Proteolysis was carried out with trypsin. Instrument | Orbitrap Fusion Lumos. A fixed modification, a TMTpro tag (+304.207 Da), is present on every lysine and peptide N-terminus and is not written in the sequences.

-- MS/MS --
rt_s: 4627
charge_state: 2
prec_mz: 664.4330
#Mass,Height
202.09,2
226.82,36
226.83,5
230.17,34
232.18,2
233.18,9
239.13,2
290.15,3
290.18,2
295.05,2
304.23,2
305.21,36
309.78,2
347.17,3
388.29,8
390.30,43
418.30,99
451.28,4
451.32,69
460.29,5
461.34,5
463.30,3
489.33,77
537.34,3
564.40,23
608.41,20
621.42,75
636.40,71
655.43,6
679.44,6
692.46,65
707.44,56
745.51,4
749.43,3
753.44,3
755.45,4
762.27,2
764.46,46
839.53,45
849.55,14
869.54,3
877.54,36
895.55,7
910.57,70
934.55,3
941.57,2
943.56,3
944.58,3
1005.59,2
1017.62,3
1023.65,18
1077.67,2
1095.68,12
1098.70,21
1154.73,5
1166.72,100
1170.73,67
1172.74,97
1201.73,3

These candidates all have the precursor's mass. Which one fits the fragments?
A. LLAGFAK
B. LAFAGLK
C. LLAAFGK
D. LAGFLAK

B = LAFAGLK.

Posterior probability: 0.85
Also possible: LAFAGIK [0.10]
Assignments, taking the likeliest candidate: 418.30 (b1+), 489.33 (b2+), 621.42 (y3+), 636.40 (b3+), 910.57 (y6+), 451.32 (y1+), 692.46 (y4+), 707.44 (b4+), 764.46 (b5+), 839.53 (y5+), 390.30 (a1+), 877.54 (b6+), 305.21 (intact tag), 564.40 (y2+), 608.41 (a3+), 849.55 (a6+), 655.43 (p-H2O++), 679.44 (a4+), 461.34 (a2+), 347.17 (internal AFAG), 290.15 (internal AFA)